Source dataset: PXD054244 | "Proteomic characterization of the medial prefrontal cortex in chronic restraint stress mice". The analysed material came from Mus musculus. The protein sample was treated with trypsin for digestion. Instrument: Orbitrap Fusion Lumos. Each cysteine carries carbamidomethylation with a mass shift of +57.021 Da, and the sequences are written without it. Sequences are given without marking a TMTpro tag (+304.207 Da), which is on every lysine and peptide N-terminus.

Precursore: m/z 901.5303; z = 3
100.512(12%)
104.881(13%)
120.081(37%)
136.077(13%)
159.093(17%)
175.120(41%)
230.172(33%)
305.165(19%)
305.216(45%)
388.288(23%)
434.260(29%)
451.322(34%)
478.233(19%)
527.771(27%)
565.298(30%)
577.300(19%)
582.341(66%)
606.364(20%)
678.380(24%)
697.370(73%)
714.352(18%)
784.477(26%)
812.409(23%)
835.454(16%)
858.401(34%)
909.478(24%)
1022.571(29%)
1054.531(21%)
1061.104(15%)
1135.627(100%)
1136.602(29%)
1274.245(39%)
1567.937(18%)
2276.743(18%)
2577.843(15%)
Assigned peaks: 175.120 is y1, 582.341 is y4, 697.370 is y5, 812.409 is y6, 434.260 is b1, 565.298 is b2, 678.380 is b3, 909.478 is b6, 1022.571 is b7, 1135.627 is b8, 1567.937 is b9, 784.477 is b9 2+, 1061.104 is b14 2+, 305.165 is y2-NH3, 120.081 is immonium F, 305.216 is whole tag
Sequence: EMLGSSLIKPLLDDFLFR, 0.90
Modifications: only the fixed ones
Calculated monoisotopic mass: 2701.5374 Da
Mass error: +11.7 ppm
Residues the ladder does not order: G4-S6, P10-L12, F15-F17